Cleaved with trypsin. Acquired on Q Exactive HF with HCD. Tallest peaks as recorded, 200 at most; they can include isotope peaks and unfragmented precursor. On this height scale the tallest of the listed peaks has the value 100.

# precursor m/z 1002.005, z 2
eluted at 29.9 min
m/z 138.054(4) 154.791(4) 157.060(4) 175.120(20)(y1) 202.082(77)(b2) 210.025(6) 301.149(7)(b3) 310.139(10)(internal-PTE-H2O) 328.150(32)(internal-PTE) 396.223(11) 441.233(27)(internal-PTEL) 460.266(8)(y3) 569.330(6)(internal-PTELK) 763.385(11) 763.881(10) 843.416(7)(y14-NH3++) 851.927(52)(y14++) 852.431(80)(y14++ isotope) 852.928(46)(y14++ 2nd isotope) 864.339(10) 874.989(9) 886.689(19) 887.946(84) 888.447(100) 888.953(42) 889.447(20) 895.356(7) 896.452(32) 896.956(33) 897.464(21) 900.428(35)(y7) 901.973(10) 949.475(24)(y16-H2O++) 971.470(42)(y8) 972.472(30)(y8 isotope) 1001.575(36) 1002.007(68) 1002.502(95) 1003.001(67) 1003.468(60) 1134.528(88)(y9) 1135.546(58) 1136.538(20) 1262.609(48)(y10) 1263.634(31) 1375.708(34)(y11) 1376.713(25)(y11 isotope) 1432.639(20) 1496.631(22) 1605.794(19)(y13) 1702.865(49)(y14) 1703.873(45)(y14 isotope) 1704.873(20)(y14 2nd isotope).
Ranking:
#1 SNVPTELKYASSHEWVR [99%]
Modified residues: none | Monoisotopic mass: 2001.9908 Da | Bond coverage: 10 of 16 | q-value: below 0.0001